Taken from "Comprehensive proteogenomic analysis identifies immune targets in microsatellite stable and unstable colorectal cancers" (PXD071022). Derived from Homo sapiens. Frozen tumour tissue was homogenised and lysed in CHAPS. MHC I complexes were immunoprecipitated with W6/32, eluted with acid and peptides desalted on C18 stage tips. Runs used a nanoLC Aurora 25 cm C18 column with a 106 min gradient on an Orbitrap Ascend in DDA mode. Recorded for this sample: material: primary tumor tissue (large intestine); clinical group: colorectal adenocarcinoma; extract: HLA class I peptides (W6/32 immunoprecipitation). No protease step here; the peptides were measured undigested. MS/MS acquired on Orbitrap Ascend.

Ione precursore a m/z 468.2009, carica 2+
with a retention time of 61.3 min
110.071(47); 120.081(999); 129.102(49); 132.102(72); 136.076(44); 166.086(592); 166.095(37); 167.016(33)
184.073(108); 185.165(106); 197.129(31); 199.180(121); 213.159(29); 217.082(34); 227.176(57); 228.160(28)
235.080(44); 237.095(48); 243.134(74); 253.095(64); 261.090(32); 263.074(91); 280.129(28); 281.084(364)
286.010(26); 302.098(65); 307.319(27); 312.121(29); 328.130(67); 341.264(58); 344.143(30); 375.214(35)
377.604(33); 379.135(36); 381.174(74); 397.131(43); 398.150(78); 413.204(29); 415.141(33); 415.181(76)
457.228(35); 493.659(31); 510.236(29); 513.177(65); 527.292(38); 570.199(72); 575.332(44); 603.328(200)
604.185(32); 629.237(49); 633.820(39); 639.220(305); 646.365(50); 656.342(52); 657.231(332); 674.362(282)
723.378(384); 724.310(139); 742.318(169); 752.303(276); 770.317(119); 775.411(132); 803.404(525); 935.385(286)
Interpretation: MEHDGSLF (confidence 0.99)
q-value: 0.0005
Protein match: Hypoxia-inducible factor 1-alpha (HIF1A, Q16665)
Residues: 722-729
Taxon: Homo sapiens
Measured neutral mass: 934.387 Da
Order not fixed by the main ion series: M1-E2
Peaks accounted for: H immonium at 110.071 | F immonium at 120.081 | y1 at 166.086 | b2 at 261.090 | b3 at 398.150 | b4 at 513.177 | b5 at 570.199 | a6 at 629.237 | b6-H2O at 639.220 | b6 at 657.231 | a7 at 742.318 | b7-H2O at 752.303 | b7 at 770.317